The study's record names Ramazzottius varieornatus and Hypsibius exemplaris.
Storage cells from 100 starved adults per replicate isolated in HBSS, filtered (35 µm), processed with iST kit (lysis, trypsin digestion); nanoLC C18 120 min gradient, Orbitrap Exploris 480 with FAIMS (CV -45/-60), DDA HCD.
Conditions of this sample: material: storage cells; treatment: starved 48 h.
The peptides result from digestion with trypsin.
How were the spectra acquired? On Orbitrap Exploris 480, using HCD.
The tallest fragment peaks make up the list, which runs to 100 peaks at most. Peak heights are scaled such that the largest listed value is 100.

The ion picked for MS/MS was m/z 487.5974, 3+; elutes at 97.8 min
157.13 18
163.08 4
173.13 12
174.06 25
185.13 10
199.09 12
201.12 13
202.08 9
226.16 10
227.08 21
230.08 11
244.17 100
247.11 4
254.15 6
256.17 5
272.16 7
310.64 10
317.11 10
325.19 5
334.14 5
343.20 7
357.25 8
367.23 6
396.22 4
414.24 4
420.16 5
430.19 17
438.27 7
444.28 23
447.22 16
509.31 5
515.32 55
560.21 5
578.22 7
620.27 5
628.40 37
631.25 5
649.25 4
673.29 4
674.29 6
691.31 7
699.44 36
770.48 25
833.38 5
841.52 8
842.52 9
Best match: ISNDW[+3.9949]AAALASLPK
Estimated confidence: fairly high
Modified residues: oxidation to kynurenine on W5 | Calculated monoisotopic mass: 1459.7671 Da | Error: +2.2 ppm | Matched intensity: 72% | Backbone bonds with an ion: 10 of 13 | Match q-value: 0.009 | Taxon: Ramazzottius varieornatus | Observed mass: 1459.770 Da | Order not fixed by the main ion series: I1-S2, N3-D4, P13-K14
Annotated peaks:
| m/z | ion |
|---|---|
| 244.17 | y2 |
| 515.32 | y5 |
| 628.40 | y6 |
| 699.44 | y7 |
| 770.48 | y8 |
| 444.28 | y4 |
| 157.13 | int. AL-28 |
| 430.19 | b4 |
| 201.12 | b2 |
| 173.13 | a2 |
| 230.08 | int. ND |
| 317.11 | int. SND |
| 226.16 | y2-18 |
| 185.13 | int. AL |
| 202.08 | int. SN |
| 841.52 | y9 |
| 357.25 | y3 |
| 691.31 | b6 |
| 343.20 | int. ALAS |
| 272.16 | int. LAS |
| 254.15 | int. LAS-18 |
| 620.27 | b5 |
| 256.17 | int. AAL |
| 833.38 | b8 |